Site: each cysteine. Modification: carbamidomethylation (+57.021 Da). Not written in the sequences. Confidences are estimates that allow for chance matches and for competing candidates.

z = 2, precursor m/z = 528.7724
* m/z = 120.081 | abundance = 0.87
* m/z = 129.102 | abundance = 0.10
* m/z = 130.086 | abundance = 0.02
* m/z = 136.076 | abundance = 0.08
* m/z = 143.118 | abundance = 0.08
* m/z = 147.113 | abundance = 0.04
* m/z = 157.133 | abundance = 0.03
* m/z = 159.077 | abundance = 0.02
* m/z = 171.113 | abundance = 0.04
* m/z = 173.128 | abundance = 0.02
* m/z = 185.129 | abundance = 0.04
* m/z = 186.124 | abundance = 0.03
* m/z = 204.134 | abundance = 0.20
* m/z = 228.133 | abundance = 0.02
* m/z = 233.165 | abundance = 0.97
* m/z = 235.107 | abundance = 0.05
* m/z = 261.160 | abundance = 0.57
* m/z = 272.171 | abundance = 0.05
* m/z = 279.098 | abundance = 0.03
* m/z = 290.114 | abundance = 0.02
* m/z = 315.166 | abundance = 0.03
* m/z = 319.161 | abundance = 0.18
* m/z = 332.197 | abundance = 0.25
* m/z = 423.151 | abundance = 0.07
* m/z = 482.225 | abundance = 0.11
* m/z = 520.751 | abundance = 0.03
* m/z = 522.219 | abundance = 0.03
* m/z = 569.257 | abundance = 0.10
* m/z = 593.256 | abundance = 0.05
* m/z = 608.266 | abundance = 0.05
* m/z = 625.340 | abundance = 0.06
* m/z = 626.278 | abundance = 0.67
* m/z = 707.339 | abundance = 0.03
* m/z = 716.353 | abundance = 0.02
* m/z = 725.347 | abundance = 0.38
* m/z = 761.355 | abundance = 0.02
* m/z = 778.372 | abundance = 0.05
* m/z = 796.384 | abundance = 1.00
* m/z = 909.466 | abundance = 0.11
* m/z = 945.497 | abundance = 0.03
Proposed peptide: FLAVGSYDGK - high
Chemical formula: C49H73N11O15
Precursor error: +1.4 ppm
Matched intensity: 94%
Cleavages seen: 9 of 9
Protein: WD repeat-containing protein WRAP73 (WRAP73, Q9P2S5)
Protein positions: 237-246
Order not fixed by the main ion series: none
Peak assignments: 120.08 [immonium F] | 129.10 [y1-H2O] | 130.09 [y1-NH3] | 136.08 [immonium Y] | 143.12 [internal AV-CO] | 147.11 [y1] | 157.13 [internal LA-CO] | 171.11 [internal AV] | 185.13 [internal LA] | 186.12 [y2-H2O] | 204.13 [y2] | 228.13 [internal AVG] | 233.17 [a2] | 261.16 [b2] | 279.10 [internal YD] | 315.17 [internal AVGS] | 319.16 [y3] | 332.20 [b3] | 423.15 [internal GSYD] | 482.23 [y4] | 569.26 [y5] | 608.27 [y6-H2O] | 626.28 [y6] | 707.34 [y7-H2O] | 725.35 [y7] | 778.37 [y8-H2O] | 796.38 [y8] | 909.47 [y9]

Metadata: The sample was obtained from Homo sapiens. Fragmented by HCD.